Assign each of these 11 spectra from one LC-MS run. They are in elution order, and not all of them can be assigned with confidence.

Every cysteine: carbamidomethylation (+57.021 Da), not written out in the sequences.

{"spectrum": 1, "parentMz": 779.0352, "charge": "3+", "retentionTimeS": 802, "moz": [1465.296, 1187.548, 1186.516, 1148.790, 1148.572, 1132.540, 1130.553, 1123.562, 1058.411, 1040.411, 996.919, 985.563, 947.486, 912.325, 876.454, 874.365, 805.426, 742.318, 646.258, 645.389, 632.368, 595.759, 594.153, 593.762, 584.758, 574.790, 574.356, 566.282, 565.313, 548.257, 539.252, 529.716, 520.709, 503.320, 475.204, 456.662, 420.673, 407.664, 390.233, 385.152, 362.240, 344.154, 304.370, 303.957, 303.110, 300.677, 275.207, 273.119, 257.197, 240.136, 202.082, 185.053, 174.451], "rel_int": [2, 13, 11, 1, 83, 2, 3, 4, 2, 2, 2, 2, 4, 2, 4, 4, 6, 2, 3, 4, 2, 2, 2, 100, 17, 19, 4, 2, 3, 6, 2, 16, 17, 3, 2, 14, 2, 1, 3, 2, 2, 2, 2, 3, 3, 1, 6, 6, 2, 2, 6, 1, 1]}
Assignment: QEMSM(ox)QIQPTAENWGTRRR (confidence 0.35)
Fragment assignments: 645.389 -> y5

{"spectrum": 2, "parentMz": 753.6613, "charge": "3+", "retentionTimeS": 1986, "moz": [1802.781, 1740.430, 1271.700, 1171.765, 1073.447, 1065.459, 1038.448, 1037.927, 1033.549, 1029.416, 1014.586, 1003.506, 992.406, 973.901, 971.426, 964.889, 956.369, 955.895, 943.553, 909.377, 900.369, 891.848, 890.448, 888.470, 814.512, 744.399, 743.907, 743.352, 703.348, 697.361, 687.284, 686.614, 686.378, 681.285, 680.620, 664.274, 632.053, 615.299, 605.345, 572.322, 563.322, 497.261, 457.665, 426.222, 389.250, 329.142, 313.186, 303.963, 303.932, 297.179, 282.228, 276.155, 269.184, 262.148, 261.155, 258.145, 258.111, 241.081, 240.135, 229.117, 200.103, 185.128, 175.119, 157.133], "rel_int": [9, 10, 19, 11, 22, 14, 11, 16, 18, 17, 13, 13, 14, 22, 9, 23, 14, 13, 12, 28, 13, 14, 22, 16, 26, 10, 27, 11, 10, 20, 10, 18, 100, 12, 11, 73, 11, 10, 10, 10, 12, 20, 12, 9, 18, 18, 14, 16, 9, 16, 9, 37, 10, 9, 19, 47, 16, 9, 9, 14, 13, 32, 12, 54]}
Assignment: LAQESTMDVENDKQQLDEK with a calcium ion in place of two protons (+37.947 Da); the site is not settled (confidence 0.40)
Fragment assignments: 157.133 -> a2, 258.145 -> y2-H2O, 276.155 -> y2, 185.128 -> b2, 909.377 -> y15 2+, 964.889 -> y16-H2O 2+, 973.901 -> y16 2+, 1073.447 -> y18 2+, 329.142 -> AQE internal, 1029.416 -> y17-NH3 2+, 888.470 -> y7, 1037.927 -> y17 2+, 992.406 -> b17 2+, 313.186 -> b3, 900.369 -> y15-H2O 2+, 1003.506 -> y8, 615.299 -> y5-NH3

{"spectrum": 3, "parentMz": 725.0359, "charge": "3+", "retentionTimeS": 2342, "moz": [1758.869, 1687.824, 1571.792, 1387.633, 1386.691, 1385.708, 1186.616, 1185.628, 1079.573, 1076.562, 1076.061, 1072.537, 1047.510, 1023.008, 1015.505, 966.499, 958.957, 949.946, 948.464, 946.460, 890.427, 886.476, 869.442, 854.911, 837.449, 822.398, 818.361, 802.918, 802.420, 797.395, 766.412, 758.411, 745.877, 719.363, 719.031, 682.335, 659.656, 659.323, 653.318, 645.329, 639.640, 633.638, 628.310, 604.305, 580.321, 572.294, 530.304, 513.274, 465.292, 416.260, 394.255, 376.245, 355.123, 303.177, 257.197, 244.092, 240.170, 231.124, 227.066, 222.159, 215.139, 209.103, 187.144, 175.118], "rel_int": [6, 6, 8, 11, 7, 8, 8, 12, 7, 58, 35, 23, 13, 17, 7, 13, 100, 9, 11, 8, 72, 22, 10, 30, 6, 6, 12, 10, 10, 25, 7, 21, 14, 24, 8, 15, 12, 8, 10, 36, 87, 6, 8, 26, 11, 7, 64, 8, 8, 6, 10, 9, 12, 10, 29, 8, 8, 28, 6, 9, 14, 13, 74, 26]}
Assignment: KKHADSVAELGEQIDNLQR and a sodium ion in place of a proton (+21.982 Da), position not fixed by the fragments (confidence 0.90)
Fragment assignments: 958.957 -> y17 2+, 639.640 -> y17 3+, 890.427 -> y16 2+, 530.304 -> y4, 645.329 -> y5, 854.911 -> y15 2+, 257.197 -> b2, 604.305 -> y10 2+, 175.118 -> y1, 797.395 -> y14 2+, 719.363 -> p-NH3 3+, 886.476 -> y7, 758.411 -> y6, 1023.008 -> y18 2+, 682.335 -> y18 3+, 209.103 -> HA internal, 966.499 -> b9, 580.321 -> b5, 394.255 -> b3, 869.442 -> y7-NH3, 303.177 -> y2, 376.245 -> b3-H2O, 949.946 -> y17-H2O 2+, 628.310 -> y5-NH3, 719.031 -> p-H2O 3+, 240.170 -> b2-NH3, 513.274 -> y4-NH3, 465.292 -> b4, 766.412 -> b7, 1079.573 -> b10, 416.260 -> y3, 837.449 -> b8, 822.398 -> b15 2+

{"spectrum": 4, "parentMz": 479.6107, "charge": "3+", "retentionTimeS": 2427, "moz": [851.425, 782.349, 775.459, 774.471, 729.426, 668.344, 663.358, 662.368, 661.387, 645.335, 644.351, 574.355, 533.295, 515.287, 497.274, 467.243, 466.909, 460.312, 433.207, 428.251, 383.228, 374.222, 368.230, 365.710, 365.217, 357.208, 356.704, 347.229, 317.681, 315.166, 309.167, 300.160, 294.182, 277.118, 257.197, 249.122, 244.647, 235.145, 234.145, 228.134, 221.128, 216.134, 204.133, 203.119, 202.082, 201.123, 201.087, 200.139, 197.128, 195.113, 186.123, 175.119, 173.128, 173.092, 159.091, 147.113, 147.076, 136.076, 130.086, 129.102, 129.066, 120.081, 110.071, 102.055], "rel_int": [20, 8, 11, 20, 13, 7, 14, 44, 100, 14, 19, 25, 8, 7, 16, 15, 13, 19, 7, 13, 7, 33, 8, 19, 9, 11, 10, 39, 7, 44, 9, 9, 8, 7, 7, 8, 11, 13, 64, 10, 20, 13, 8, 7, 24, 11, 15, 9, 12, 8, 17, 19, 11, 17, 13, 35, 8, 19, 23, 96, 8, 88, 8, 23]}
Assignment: KKEFEISNLISK via the M+1 peak (confidence 0.99)
Fragment assignments: 661.387 -> y6, 129.102 -> b2 2+, 120.081 -> immonium F, 234.145 -> y2, 315.166 -> ISN internal, 347.229 -> y3, 147.113 -> y1, 574.355 -> y5, 202.082 -> SN internal, 130.086 -> y1-NH3, 102.055 -> immonium E, 774.471 -> y7, 460.312 -> y4, 216.134 -> y2-H2O, 428.251 -> ISNL internal, 201.123 -> IS internal, 173.128 -> IS-CO internal, 228.134 -> NL internal, 200.139 -> NL-CO internal, 368.230 -> b3-H2O, 249.122 -> EF-CO internal, 277.118 -> EF internal, 257.197 -> b2

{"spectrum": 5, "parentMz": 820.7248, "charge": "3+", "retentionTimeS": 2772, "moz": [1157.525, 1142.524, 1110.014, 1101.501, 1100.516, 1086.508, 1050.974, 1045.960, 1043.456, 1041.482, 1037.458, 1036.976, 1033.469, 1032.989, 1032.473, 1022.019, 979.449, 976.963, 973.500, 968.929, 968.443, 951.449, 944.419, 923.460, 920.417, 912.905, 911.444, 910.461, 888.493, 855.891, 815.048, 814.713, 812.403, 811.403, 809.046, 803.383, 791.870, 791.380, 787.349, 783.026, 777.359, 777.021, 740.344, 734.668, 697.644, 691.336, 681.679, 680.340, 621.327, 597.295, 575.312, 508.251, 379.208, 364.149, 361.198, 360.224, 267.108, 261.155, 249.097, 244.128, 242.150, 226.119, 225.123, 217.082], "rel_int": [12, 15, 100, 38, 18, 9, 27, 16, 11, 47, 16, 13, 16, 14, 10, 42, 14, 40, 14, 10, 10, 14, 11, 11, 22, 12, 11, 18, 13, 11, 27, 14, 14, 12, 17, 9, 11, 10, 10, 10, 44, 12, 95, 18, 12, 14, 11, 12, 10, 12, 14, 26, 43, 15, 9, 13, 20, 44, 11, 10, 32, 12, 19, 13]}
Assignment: IQHELEEAEERADIAESQVNK with a sodium ion in place of a proton (+21.982 Da); the site is not settled (confidence 0.45) or LQHELEEAEERADIAESQVNK + a sodium ion in place of a proton (+21.982 Da) (site open) (confidence 0.45)
The I/L forms fit the peaks equally well.
Fragment assignments (first sequence): 1110.014 -> y19 2+, 740.344 -> y19 3+, 1041.482 -> y18 2+, 261.155 -> y2, 379.208 -> b3, 976.963 -> y17 2+, 1101.501 -> y19-NH3 2+, 242.150 -> b2, 815.048 -> p-NH3 3+, 1050.974 -> b18 2+, 508.251 -> b4, 920.417 -> y16 2+, 267.108 -> HE internal, 225.123 -> b2-NH3, 1100.516 -> b19 2+, 814.713 -> p-H2O 3+, 575.312 -> y5, 691.336 -> y12 2+, 360.224 -> y3, 217.082 -> ES internal, 1157.525 -> b20 2+, 249.097 -> HE-H2O internal, 855.891 -> y15 2+, 244.128 -> y2-NH3, 968.443 -> y17-NH3 2+, 791.380 -> y14 2+, 621.327 -> b5, 783.026 -> y20 3+, 1032.473 -> y18-H2O 2+, 361.198 -> b3-H2O

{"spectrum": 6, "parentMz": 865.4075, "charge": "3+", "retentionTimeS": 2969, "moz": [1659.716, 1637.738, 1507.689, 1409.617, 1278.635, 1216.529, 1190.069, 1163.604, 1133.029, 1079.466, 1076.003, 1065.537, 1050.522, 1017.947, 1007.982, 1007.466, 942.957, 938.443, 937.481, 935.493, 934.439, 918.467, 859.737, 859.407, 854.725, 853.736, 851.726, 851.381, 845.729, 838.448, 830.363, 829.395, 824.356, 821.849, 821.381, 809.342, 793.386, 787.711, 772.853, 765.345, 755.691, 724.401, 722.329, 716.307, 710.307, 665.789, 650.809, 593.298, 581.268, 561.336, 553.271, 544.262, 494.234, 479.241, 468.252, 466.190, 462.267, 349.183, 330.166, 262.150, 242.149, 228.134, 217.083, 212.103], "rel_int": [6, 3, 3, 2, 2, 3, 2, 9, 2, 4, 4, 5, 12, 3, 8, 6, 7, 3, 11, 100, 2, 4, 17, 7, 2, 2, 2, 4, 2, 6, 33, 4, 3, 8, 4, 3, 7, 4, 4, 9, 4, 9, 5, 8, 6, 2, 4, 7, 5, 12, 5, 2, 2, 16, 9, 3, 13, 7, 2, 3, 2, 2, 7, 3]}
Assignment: TDLNHENLKGGDDLDPNYVLSSR and a sodium ion in place of a proton (+21.982 Da), position not fixed by the fragments (confidence 0.90)
Fragment assignments: 935.493 -> y8, 830.363 -> b15 2+, 859.737 -> p-NH3 3+, 462.267 -> y4, 1050.522 -> y9, 561.336 -> y5, 765.345 -> y14 2+, 1163.604 -> y10, 468.252 -> y8 2+, 724.401 -> y6, 716.307 -> b13 2+, 821.849 -> b15-NH3 2+, 859.407 -> p-H2O 3+, 793.386 -> y21 3+, 942.957 -> y17 2+, 349.183 -> y3, 217.083 -> b2, 1007.466 -> y18 2+, 838.448 -> y7, 710.307 -> b6, 1659.716 -> b15, 553.271 -> b10-NH3 2+, 1065.537 -> b9, 581.268 -> b5, 650.809 -> y11 2+, 755.691 -> y20 3+, 772.853 -> b14 2+, 829.395 -> y15 2+, 918.467 -> y8-NH3, 1076.003 -> y19 2+, 262.150 -> y2, 824.356 -> b7, 212.103 -> PN internal, 330.166 -> b3, 228.134 -> LN internal, 1133.029 -> y20 2+, 934.439 -> y17-NH3 2+, 494.234 -> LNHE internal

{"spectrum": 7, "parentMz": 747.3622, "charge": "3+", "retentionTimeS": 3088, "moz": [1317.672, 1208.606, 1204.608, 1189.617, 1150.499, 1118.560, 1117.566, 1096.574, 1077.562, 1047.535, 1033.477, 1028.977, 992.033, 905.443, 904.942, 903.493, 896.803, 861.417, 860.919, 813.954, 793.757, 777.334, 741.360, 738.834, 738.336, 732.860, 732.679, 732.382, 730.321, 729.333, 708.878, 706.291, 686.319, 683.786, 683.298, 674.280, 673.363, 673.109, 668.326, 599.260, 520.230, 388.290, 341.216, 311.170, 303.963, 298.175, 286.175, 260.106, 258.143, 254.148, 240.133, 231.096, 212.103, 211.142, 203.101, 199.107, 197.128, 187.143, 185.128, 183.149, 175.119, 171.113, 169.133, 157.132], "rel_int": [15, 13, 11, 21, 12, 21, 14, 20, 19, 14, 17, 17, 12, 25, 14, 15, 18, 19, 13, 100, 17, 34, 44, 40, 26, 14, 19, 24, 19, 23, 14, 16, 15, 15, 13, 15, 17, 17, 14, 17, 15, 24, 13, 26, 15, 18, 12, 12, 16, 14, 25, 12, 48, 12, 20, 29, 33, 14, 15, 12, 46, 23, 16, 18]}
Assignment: LATALQKLEEAEKAADESER with a calcium ion in place of two protons (+37.947 Da); the site is not settled (confidence 0.40)
Fragment assignments: 175.119 -> y1, 741.360 -> p-H2O 3+, 777.334 -> y7, 905.443 -> y8, 732.382 -> b13 2+, 861.417 -> b16 2+ M+1, 157.132 -> a2, 1033.477 -> b19 2+, 706.291 -> y6, 185.128 -> b2, 520.230 -> y4, 668.326 -> b12 2+, 1117.566 -> b10-H2O, 860.919 -> b16 2+, 286.175 -> b3

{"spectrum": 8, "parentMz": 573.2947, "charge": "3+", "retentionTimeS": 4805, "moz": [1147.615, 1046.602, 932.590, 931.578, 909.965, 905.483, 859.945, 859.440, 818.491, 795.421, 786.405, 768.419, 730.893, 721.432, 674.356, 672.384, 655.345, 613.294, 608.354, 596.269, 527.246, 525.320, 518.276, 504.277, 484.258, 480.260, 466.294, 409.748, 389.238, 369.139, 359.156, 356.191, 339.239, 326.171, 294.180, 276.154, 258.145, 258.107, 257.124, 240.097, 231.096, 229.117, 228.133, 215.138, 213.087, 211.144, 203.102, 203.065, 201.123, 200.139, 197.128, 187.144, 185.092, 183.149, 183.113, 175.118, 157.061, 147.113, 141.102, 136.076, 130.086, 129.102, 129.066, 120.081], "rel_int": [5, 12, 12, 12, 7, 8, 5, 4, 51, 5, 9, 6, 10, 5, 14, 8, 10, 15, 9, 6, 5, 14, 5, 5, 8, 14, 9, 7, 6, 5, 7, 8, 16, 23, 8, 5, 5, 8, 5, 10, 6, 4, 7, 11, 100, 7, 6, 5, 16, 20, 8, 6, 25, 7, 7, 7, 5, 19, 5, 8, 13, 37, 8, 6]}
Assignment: EQIAEGGKHIHELEK (confidence 0.90)
Fragment assignments: 129.102 -> y1-H2O, 147.113 -> y1, 674.356 -> y12 2+, 130.086 -> y1-NH3, 655.345 -> y5, 240.097 -> b2-H2O, 730.893 -> y13 2+, 786.405 -> b14 2+, 258.107 -> b2, 905.483 -> y7, 389.238 -> y3, 768.419 -> y6, 1147.615 -> y10, 859.945 -> p 2+ M+1, 518.276 -> y4, 276.154 -> y2, 258.145 -> y2-H2O, 859.440 -> p 2+

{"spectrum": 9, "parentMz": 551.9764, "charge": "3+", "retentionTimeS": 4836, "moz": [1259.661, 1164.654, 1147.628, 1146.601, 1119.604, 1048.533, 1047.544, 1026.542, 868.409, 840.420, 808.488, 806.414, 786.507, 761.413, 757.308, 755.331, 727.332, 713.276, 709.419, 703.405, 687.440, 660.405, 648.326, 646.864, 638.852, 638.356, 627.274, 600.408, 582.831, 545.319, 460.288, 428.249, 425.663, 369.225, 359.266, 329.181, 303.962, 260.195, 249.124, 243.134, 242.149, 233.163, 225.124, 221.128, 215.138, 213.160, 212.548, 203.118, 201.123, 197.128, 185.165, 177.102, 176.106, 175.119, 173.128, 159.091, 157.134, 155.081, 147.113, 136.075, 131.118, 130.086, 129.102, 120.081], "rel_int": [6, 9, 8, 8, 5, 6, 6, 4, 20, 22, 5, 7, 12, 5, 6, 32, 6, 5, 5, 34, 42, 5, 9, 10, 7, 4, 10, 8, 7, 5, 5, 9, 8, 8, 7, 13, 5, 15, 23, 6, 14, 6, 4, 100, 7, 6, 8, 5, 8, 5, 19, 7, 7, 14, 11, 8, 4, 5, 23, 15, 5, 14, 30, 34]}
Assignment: TFLQDQLVSLQVLK with a sodium ion in place of a proton (+21.982 Da); the site is not settled (confidence 0.90)
Fragment assignments: 221.128 -> a2, 687.440 -> y6, 120.081 -> immonium F, 703.405 -> y12 2+, 755.331 -> b6, 129.102 -> y1-H2O, 147.113 -> y1, 249.124 -> b2, 840.420 -> a7, 868.409 -> b7, 185.165 -> LV-CO internal, 260.195 -> y2, 130.086 -> y1-NH3, 242.149 -> LQ internal, 329.181 -> SLQ internal, 786.507 -> y7, 173.128 -> SL-CO internal, 646.864 -> y11 2+, 627.274 -> b5, 428.249 -> QLVS internal, 1164.654 -> y10, 600.408 -> y5, 201.123 -> SL internal, 1147.628 -> y10-NH3, 359.266 -> y3, 582.831 -> y10 2+, 213.160 -> LV internal, 638.356 -> y11-NH3 2+

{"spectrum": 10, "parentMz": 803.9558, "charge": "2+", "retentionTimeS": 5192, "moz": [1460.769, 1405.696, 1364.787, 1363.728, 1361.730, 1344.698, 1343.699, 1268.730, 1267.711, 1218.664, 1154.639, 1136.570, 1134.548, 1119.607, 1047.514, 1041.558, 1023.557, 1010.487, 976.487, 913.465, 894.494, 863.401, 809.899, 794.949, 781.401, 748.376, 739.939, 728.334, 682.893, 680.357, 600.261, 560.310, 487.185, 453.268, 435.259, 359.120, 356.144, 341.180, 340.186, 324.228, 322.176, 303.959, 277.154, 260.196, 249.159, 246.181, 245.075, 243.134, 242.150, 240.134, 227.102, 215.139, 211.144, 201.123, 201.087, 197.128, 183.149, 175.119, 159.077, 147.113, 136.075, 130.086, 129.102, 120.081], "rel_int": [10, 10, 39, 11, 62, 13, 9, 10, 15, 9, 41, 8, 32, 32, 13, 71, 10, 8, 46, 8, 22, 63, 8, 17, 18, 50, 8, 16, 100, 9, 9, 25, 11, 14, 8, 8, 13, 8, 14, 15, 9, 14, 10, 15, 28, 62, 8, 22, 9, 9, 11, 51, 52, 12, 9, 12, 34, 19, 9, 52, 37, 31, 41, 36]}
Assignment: ELPLIFITPLSDVK with a sodium ion in place of a proton (+21.982 Da) (unlocalised) (confidence 0.90)
Fragment assignments: 682.893 -> y12 2+, 1041.558 -> y9, 246.181 -> y2, 1361.730 -> b12, 211.144 -> LP internal, 147.113 -> y1, 215.139 -> a2, 129.102 -> y1-H2O, 1154.639 -> y10, 1364.787 -> y12, 120.081 -> immonium F, 183.149 -> LP-CO internal, 130.086 -> y1-NH3, 894.494 -> y8, 243.134 -> b2, 781.401 -> y7, 794.949 -> p-H2O 2+, 324.228 -> LPL internal, 453.268 -> b4, 340.186 -> b3, 201.123 -> LS internal, 1023.557 -> y9-H2O, 322.176 -> b3-H2O, 680.357 -> y6, 435.259 -> b4-H2O

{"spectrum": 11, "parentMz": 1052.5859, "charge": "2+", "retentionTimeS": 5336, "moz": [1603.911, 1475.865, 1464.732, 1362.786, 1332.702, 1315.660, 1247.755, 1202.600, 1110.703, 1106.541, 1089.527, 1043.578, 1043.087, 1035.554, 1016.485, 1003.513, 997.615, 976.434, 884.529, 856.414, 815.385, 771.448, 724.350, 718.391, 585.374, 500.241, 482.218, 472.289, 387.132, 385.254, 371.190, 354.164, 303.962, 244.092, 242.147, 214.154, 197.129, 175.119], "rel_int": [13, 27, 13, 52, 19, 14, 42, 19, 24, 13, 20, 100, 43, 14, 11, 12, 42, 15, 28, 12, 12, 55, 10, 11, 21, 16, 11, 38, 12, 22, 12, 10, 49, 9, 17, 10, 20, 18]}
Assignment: QLEEQLDHLLLWLSPIR via the M+1 peak (confidence 0.99)
Fragment assignments: 1043.578 -> p-NH3 2+, 771.448 -> y6, 1362.786 -> y11, 1043.087 -> p-H2O 2+, 997.615 -> y8, 1247.755 -> y10, 472.289 -> y4, 884.529 -> y7, 1475.865 -> y12, 1110.703 -> y9, 385.254 -> y3, 585.374 -> y5, 1089.527 -> b9-NH3, 1332.702 -> b11, 1202.600 -> b10-NH3, 175.119 -> y1, 242.147 -> b2, 500.241 -> b4, 976.434 -> b8-NH3, 1603.911 -> y13, 1106.541 -> b9, 856.414 -> b7, 371.190 -> b3, 482.218 -> b4-H2O, 214.154 -> a2, 354.164 -> b3-NH3, 724.350 -> b6-NH3

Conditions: Material from Mus musculus was analysed. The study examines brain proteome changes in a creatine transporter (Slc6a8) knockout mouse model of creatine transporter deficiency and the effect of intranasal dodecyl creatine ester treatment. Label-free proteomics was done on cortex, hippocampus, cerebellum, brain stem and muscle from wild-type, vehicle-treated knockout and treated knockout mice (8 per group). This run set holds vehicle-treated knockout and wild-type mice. Digested with trypsin. The instrument was Q Exactive HF, and the fragmentation method was HCD.